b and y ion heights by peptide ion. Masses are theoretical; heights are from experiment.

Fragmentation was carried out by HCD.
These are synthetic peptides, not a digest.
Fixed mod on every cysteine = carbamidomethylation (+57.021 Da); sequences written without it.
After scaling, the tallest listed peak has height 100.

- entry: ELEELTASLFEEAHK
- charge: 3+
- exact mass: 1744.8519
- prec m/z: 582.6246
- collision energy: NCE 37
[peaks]
- (147.113 38) <y1>
- (243.134 48) <b2>
- (284.172 61) <y2>
- (355.209 34) <y3>
- (372.177 29) <b3>
- (480.743 19) <y8++>
- (484.251 40) <y4>
- (516.261 20) <y9++>
- (613.294 58) <y5>
- (760.362 100) <y6>
- (873.420 34) <b8>
- (873.446 34) <y7>
- (960.479 74) <y8>
- (1031.516 31) <y9>
- (1132.563 27) <y10>
//

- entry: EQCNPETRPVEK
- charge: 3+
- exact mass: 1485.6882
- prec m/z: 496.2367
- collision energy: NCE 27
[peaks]
- (147.113 3) <y1>
- (258.108 3) <b2>
- (276.155 1) <y2>
- (314.692 1) <y5++>
- (365.216 7) <y6++>
- (418.139 1) <b3>
- (429.738 3) <y7++>
- (472.277 3) <y4>
- (478.264 100) <y8++>
- (532.182 1) <b4>
- (535.285 33) <y9++>
- (615.301 60) <y10++>
- (628.378 1) <y5>
- (679.330 1) <y11++>
- (729.425 3) <y6>
- (858.468 1) <y7>
- (955.521 8) <y8>
//

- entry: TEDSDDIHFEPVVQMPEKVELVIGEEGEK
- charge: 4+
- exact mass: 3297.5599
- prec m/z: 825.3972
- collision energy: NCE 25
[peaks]
- (147.113 10) <y1>
- (231.098 55) <b2>
- (333.177 6) <y3>
- (346.124 11) <b3>
- (462.219 7) <y4>
- (595.236 4) <b10++>
- (643.762 4) <b11++>
- (648.284 24) <y6>
- (761.368 26) <y7>
- (778.414 21) <y14++>
- (841.765 8) <y22+++>
- (843.935 7) <y15++>
- (860.436 13) <y8>
- (879.460 10) <y23+++>
- (907.964 8) <y16++>
- (956.144 4) <y25+++>
- (957.498 10) <y17++>
- (973.520 12) <y9>
- (985.155 20) <y26+++>
- (989.471 8) <b26+++>
- (1007.032 6) <y18++>
- (1023.497 100) <y27+++>
- (1055.559 20) <y19++>
- (1102.563 13) <y10>
- (1120.080 9) <y20++>
- (1163.531 6) <b20++>
- (1193.614 11) <y21++>
- (1201.631 8) <y11>
- (1269.607 5) <b22++>
- (1555.821 7) <y14>
//

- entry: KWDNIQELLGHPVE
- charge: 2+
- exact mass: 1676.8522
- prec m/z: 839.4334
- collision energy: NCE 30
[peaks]
- (148.060 5) <y1>
- (247.129 6) <y2>
- (315.182 8) <b2>
- (344.182 100) <y3>
- (430.208 15) <b3>
- (481.241 11) <y4>
- (538.262 25) <y5>
- (544.251 3) <b4>
- (599.317 1) <b10++>
- (651.346 14) <y6>
- (657.336 11) <b5>
- (667.846 36) <b11++>
- (716.373 10) <b12++>
- (764.430 11) <y7>
- (765.907 34) <b13++>
- (775.386 4) <y13++>
- (785.394 5) <b6>
- (893.473 10) <y8>
- (914.437 6) <b7>
- (1021.531 17) <y9>
- (1027.521 8) <b8>
- (1134.615 5) <y10>
- (1140.605 14) <b9>
- (1197.626 17) <b10>
- (1248.658 7) <y11>
- (1334.685 33) <b11>
- (1363.685 9) <y12>
- (1549.765 3) <y13>
//

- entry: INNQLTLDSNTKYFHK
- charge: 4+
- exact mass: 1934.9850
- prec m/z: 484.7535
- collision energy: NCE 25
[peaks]
- (147.113 16) <y1>
- (228.134 13) <b2>
- (284.172 4) <y2>
- (342.177 7) <b3>
- (342.179 7) <y8+++>
- (418.216 7) <y10+++>
- (431.240 4) <y3>
- (451.898 6) <y11+++>
- (469.248 6) <y7++>
- (470.236 68) <b4>
- (512.764 20) <y8++>
- (570.278 64) <y9++>
- (583.320 18) <b5>
- (594.303 6) <y4>
- (597.300 4) <b15+++>
- (626.820 91) <y10++>
- (677.344 100) <y11++>
- (684.367 3) <b6>
- (733.886 6) <y12++>
- (1024.521 2) <y8>
- (1139.548 4) <y9>
//

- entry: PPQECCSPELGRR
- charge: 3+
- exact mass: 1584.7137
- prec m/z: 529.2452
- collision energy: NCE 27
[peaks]
- (175.119 7) <y1>
- (195.113 3) <b2>
- (251.166 11) <y4++>
- (323.171 2) <b3>
- (364.214 6) <y6++>
- (388.242 3) <y3>
- (567.761 12) <y9++>
- (632.282 18) <y10++>
- (696.311 30) <y11++>
- (706.308 8) <b12++>
- (727.421 3) <y6>
- (744.838 100) <y12++>
- (859.307 3) <b7>
- (1085.403 4) <b9>
//

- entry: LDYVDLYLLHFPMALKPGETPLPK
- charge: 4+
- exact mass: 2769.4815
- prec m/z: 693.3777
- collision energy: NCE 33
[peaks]
- (147.113 6) <y1>
- (229.118 76) <b2>
- (244.166 82) <y2>
- (357.250 2) <y3>
- (392.182 49) <b3>
- (419.737 35) <y8++>
- (454.302 15) <y4>
- (460.264 2) <y13+++>
- (483.785 11) <y9++>
- (491.250 11) <b4>
- (509.286 1) <y14+++>
- (540.327 1) <y10++>
- (554.973 3) <y15+++>
- (555.350 7) <y5>
- (575.845 2) <y11++>
- (592.667 3) <y16+++>
- (606.277 6) <b5>
- (623.329 1) <b10++>
- (630.362 3) <y17+++>
- (641.365 2) <y12++>
- (684.393 2) <y6>
- (684.717 8) <y18+++>
- (689.892 19) <y13++>
- (719.361 2) <b6>
- (722.411 6) <y19+++>
- (739.387 1) <b19+++>
- (741.414 8) <y7>
- (760.754 19) <y20+++>
- (763.426 17) <y14++>
- (793.776 13) <y21+++>
- (831.955 18) <y15++>
- (838.467 100) <y8>
- (848.131 7) <y22+++>
- (875.466 1) <b23+++>
- (882.424 3) <b7>
- (886.473 7) <y23+++>
- (888.497 12) <y16++>
- (945.039 9) <y17++>
- (966.562 7) <y9>
- (995.508 1) <b8>
- (1026.571 10) <y18++>
- (1079.646 3) <y10>
- (1083.113 3) <y19++>
- (1108.577 1) <b19++>
- (1108.593 1) <b9>
- (1140.627 10) <y20++>
- (1150.683 3) <y11>
- (1190.161 3) <y21++>
- (1207.627 1) <b21++>
- (1245.651 1) <b10>
- (1378.776 15) <y13>
- (1392.720 1) <b11>
- (1525.845 3) <y14>
- (1662.904 1) <y15>
- (1691.850 2) <b14>
//

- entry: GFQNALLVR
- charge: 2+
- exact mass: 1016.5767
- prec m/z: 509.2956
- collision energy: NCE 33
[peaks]
- (175.119 24) <y1>
- (205.097 19) <b2>
- (250.681 1) <y4++>
- (274.187 20) <y2>
- (333.156 6) <b3>
- (387.271 43) <y3>
- (407.251 2) <y7++>
- (447.199 1) <b4>
- (480.785 1) <y8++>
- (500.355 45) <y4>
- (518.236 5) <b5>
- (571.393 43) <y5>
- (631.320 1) <b6>
- (685.436 100) <y6>
- (744.404 1) <b7>
- (813.494 57) <y7>
//

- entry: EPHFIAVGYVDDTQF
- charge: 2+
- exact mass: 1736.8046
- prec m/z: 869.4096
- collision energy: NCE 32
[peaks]
- (166.086 40) <y1>
- (294.145 38) <y2>
- (364.162 32) <b3>
- (511.230 44) <b4>
- (624.314 57) <b5>
- (695.351 57) <b6>
- (794.420 69) <b7>
- (851.441 62) <b8>
- (1014.504 100) <b9>
- (1113.573 43) <b10>
- (1343.627 17) <b12>
//

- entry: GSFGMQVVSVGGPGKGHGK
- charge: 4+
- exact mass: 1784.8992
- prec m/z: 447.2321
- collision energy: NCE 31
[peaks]
- (145.061 10) <b2>
- (147.113 6) <y1>
- (204.134 14) <y2>
- (263.658 1) <y5++>
- (292.129 1) <b3>
- (340.696 23) <y7++>
- (341.193 10) <y3>
- (349.151 8) <b4>
- (369.206 17) <y8++>
- (397.717 80) <y9++>
- (398.215 43) <y4>
- (447.251 44) <y10++>
- (480.191 10) <b5>
- (490.767 100) <y11++>
- (526.310 1) <y5>
- (540.301 43) <y12++>
- (583.331 9) <y6>
- (589.836 12) <y13++>
- (608.250 11) <b6>
- (653.865 5) <y14++>
- (680.384 23) <y7>
- (707.318 10) <b7>
- (719.385 2) <y15++>
- (737.405 13) <y8>
- (794.427 62) <y9>
- (893.495 7) <y10>
- (980.527 11) <y11>
- (1079.596 3) <y12>
//